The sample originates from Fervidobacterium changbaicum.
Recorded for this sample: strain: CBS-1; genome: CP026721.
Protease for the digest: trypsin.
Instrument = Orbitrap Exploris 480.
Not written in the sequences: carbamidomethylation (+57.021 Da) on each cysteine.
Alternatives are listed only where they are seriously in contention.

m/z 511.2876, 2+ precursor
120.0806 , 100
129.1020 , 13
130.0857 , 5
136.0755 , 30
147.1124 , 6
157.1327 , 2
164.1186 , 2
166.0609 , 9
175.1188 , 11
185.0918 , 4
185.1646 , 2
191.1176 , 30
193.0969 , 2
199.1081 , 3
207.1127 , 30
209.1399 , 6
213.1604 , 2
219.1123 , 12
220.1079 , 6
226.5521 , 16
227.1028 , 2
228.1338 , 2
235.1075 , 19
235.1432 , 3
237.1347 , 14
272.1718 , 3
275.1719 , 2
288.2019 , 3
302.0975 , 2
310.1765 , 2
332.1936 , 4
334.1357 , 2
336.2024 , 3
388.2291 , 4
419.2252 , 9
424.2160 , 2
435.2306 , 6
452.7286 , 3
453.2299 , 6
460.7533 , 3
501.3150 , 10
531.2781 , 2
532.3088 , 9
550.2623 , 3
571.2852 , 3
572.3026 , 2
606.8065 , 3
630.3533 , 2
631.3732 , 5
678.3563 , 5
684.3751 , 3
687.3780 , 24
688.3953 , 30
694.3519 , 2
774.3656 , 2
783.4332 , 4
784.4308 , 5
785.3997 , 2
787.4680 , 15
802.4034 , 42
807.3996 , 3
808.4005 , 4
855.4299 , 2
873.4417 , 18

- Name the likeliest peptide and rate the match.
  {"AYVGVLSGGAK": 0.99}

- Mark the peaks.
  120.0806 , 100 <?>
129.1020 , 13 <y1-18>
130.0857 , 5 <y1-17>
136.0755 , 30 <imm. Y>
147.1124 , 6 <y1>
157.1327 , 2 <?>
164.1186 , 2 <?>
166.0609 , 9 <?>
175.1188 , 11 <?>
185.0918 , 4 <?>
185.1646 , 2 <?>
191.1176 , 30 <?>
193.0969 , 2 <?>
199.1081 , 3 <?>
207.1127 , 30 <a2>
209.1399 , 6 <?>
213.1604 , 2 <?>
219.1123 , 12 <?>
220.1079 , 6 <?>
226.5521 , 16 <?>
227.1028 , 2 <?>
228.1338 , 2 <?>
235.1075 , 19 <b2>
235.1432 , 3 <?>
237.1347 , 14 <?>
272.1718 , 3 <?>
275.1719 , 2 <y3>
288.2019 , 3 <?>
302.0975 , 2 <?>
310.1765 , 2 <?>
332.1936 , 4 <y4>
334.1357 , 2 <?>
336.2024 , 3 <?>
388.2291 , 4 <?>
419.2252 , 9 <y5>
424.2160 , 2 <?>
435.2306 , 6 <?>
452.7286 , 3 <?>
453.2299 , 6 <?>
460.7533 , 3 <?>
501.3150 , 10 <?>
531.2781 , 2 <?>
532.3088 , 9 <y6>
550.2623 , 3 <?>
571.2852 , 3 <?>
572.3026 , 2 <?>
606.8065 , 3 <?>
630.3533 , 2 <?>
631.3732 , 5 <y7>
678.3563 , 5 <?>
684.3751 , 3 <?>
687.3780 , 24 <?>
688.3953 , 30 <y8>
694.3519 , 2 <?>
774.3656 , 2 <?>
783.4332 , 4 <?>
784.4308 , 5 <?>
785.3997 , 2 <?>
787.4680 , 15 <y9>
802.4034 , 42 <?>
807.3996 , 3 <?>
808.4005 , 4 <?>
855.4299 , 2 <?>
873.4417 , 18 <?>

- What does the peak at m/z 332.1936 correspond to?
  mz=332.1936; ion=y4; description=the last 4 residues (GGAK), charge 1+